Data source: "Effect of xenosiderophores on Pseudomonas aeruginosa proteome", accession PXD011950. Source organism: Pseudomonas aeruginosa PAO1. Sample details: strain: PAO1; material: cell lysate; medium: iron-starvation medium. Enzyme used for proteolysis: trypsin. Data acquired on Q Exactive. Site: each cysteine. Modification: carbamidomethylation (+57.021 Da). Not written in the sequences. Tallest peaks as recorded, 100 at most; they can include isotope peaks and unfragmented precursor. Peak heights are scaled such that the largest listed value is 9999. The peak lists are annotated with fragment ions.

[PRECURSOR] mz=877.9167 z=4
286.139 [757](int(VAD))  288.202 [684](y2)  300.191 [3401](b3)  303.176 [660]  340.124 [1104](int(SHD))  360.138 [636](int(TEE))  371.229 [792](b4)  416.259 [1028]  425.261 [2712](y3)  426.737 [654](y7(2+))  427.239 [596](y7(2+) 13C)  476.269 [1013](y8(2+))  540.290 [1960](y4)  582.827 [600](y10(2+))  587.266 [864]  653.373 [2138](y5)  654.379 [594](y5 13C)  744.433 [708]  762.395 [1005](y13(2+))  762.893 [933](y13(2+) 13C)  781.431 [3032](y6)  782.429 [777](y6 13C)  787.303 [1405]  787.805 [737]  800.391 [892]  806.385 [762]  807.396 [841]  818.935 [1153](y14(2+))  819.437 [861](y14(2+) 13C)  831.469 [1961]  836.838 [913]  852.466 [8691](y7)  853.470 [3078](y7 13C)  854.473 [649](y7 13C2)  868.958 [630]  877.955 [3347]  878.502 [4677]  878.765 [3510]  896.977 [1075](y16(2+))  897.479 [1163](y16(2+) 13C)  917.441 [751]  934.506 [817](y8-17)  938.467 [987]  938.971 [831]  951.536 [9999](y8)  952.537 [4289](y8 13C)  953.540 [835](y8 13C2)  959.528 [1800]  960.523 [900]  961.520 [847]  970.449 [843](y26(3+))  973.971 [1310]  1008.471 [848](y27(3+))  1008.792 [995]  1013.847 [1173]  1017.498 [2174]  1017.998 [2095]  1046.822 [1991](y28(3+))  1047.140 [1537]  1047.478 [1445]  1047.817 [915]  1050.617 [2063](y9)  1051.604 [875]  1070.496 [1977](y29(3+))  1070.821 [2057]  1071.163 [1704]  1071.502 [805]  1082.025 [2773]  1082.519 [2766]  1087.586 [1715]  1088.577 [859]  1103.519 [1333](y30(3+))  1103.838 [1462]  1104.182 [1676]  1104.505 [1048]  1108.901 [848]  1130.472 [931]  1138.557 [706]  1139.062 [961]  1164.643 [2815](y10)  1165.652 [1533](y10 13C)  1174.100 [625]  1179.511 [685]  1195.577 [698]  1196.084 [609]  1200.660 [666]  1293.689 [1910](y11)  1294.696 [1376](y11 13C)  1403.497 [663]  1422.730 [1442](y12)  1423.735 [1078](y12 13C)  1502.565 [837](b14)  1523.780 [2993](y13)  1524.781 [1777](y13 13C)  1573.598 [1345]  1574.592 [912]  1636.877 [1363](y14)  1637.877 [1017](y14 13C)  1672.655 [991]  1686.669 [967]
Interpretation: TVVADNCDCGASHDTLGVLTEENVVAQLDHLR
ID confidence: 99%
Not ruled out: none
Modified residues: only the fixed ones
Formula: C144H234N44O54S2
Monoisotopic mass: 3507.6358 Da
Error: +0.5 ppm
Intensity explained: 54%
Bonds covered: 20 of 31
Order not shown by the fragments: T1-V2, C7-D14, T15-L16, G17-V18, L31-R32